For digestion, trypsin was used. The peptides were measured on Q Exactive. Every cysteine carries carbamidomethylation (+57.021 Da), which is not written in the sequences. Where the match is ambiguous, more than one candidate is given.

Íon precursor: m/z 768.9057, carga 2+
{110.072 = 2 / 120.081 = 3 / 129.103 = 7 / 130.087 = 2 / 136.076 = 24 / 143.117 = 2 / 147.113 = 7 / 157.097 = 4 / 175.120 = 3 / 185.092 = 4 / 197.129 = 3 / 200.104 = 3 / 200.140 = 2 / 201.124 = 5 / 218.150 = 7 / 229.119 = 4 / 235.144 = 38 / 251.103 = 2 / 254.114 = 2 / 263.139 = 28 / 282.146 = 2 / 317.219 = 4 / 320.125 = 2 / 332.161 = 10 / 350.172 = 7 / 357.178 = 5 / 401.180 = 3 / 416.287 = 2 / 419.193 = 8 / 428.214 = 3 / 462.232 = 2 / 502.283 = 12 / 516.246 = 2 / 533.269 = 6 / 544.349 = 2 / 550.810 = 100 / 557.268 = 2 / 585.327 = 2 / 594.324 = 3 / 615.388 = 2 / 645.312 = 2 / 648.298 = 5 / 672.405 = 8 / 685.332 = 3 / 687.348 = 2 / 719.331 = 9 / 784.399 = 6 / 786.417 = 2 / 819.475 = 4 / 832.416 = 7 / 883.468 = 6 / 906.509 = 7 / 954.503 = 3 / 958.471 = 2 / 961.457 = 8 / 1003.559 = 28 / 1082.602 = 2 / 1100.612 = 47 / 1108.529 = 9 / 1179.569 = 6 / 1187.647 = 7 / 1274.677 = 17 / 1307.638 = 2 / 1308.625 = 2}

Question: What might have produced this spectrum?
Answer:
  VYSSPPSFGAQVVAK	99%

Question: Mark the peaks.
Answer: 147.11 = y1+, 218.15 = y2+, 317.22 = y3+, 416.29 = y4+, 544.35 = y5+, 615.39 = y6+, 672.41 = y7+, 819.48 = y8+, 906.51 = y9+, 1003.56 = y10+, 502.28 = y10++, 1100.61 = y11+, 550.81 = y11++, 1187.65 = y12+, 594.32 = y12++, 1274.68 = y13+, 263.14 = b2+, 350.17 = b3+, 129.10 = y1-H2O+, 130.09 = y1-NH3+, 200.14 = y2-H2O+, 201.12 = y2-NH3+, 1082.60 = y11-H2O+, 332.16 = b3-H2O+, 419.19 = b4-H2O+, 516.25 = b5-H2O+, 235.14 = a2+, 157.10 = internal-SP-CO, 185.09 = internal-SP, 200.10 = internal-AQ, 251.10 = internal-YS, 282.15 = internal-SPP, 557.27 = internal-PPSFGA, 120.08 = imm F, 136.08 = imm Y

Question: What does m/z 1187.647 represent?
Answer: The peak at m/z 1187.647 is y12+: the last 12 residues (SPPSFGAQVVAK), charge 1+.

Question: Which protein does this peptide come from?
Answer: Aminotransferase (GPY51_22865, A0A6L9JV36), residues 283 to 297.

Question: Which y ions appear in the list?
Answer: y1, y2, y3, y4, y5, y6, y7, y8, y9, y10, y11, y12 and y13.